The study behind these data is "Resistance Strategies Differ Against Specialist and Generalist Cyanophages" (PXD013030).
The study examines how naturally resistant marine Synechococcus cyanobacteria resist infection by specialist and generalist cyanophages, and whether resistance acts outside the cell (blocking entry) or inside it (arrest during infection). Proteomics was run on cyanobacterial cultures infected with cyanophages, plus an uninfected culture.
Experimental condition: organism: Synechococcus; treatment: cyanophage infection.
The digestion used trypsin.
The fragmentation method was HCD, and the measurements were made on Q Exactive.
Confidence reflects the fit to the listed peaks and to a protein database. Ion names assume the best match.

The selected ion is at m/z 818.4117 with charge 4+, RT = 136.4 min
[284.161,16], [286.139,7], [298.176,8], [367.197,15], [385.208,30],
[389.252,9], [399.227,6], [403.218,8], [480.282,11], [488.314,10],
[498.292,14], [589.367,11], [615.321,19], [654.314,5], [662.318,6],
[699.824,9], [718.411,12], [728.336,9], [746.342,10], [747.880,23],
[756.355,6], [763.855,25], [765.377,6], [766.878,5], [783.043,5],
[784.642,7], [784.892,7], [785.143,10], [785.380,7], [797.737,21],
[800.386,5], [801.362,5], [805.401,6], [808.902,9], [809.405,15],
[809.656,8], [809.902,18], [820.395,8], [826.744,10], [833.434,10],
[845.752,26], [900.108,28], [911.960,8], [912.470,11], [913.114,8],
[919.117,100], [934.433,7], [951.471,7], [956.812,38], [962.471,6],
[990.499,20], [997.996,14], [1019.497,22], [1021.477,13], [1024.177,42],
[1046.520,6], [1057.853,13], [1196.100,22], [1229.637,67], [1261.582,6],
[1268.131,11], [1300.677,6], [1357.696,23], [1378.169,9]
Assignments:
- y3, 389.252
- y4, 488.314
- y5, 589.367
- y6, 718.411
- y7, 833.434
- y8, 962.471
- y9, 1019.497
- y11, 1229.637
- y11^2, 615.321
- y12, 1300.677
- y13, 1357.696
- y14^2, 747.880
- y18^2, 911.960
- y20^2, 997.996
- y22^3, 765.377
- y23^2, 1196.100
- y23^3, 797.737
- y24^3, 826.744
- y25^2, 1268.131
- y25^3, 845.752
- y26^3, 900.108
- y27^2, 1378.169
- y27^3, 919.117
- y28^3, 956.812
- y29^3, 990.499
- y30^3, 1024.177
- y31^3, 1057.853
- b4, 403.218
- b3-H2O, 284.161
- b4-H2O, 385.208
- b5-H2O, 498.292
- b15-NH3^2, 766.878
- y18^2 iso1, 912.470
Top hit: VTTTIGYGSPNK[+57.0215]GDTAGVHGAPLGEDETVLTR (confidence 65%); VTTTIGYGSPNKGD[+57.0215]TAGVHGAPLGEDETVLTR (confidence 5%)
Neutral mass: 3269.618 Da